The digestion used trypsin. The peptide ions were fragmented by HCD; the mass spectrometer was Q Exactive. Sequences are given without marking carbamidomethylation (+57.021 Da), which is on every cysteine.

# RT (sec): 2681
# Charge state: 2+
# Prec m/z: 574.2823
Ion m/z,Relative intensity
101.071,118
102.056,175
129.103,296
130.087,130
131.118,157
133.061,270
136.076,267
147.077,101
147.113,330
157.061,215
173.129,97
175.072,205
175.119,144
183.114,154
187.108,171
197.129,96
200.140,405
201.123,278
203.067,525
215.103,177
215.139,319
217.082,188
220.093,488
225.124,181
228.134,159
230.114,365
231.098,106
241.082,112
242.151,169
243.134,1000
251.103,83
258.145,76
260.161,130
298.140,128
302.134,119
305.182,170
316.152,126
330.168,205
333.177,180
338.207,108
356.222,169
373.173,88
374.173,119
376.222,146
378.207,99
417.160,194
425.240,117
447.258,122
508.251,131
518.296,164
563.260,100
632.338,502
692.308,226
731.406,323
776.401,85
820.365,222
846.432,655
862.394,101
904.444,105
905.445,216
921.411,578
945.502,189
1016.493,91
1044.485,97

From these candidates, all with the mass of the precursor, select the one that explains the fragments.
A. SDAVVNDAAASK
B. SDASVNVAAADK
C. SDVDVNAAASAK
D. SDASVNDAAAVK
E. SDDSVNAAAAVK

The answer is SDVDVNAAASAK, option C. Ion matches (b and y): 7 for A, 4 for B, 12 for C, 3 for D and 3 for E.

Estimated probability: 99%
Matched peaks:
846.43: y9+
203.07: b2+
632.34: y7+
200.14: y2-H2O+
230.11: internal AAS
147.11: y1+
731.41: y8+
129.10: y1-H2O+
201.12: y2-NH3+
175.07: a2+
417.16: b4+
945.50: y10+
305.18: y3+
518.30: y6+
376.22: y4+
130.09: y1-NH3+
447.26: y5+
302.13: b3+